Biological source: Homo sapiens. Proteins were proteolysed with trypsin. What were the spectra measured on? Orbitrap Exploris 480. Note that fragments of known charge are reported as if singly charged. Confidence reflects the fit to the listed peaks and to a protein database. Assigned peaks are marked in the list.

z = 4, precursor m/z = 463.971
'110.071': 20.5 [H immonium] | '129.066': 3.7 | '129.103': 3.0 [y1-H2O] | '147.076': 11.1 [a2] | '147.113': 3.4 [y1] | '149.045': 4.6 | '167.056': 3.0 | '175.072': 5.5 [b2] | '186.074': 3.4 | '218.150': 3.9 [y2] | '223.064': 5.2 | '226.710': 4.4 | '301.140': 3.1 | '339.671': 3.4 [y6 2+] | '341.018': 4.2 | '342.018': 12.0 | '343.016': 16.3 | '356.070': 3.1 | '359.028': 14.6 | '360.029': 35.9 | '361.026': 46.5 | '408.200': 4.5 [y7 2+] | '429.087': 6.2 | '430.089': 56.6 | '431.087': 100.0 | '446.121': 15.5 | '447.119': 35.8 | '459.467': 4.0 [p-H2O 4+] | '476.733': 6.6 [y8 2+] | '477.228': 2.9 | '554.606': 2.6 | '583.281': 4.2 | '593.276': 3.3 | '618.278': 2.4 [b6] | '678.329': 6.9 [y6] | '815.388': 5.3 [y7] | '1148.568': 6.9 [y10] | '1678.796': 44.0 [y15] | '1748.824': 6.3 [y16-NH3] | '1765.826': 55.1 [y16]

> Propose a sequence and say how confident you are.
{"SSSRPCSPVHHHEGHAK": "99%"}

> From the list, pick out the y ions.
y1, y2, y6, y7, y8, y10, y15 and y16.

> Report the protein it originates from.
Ubiquitin carboxyl-terminal hydrolase 20 (USP20, Q9Y2K6), residues 388 to 404.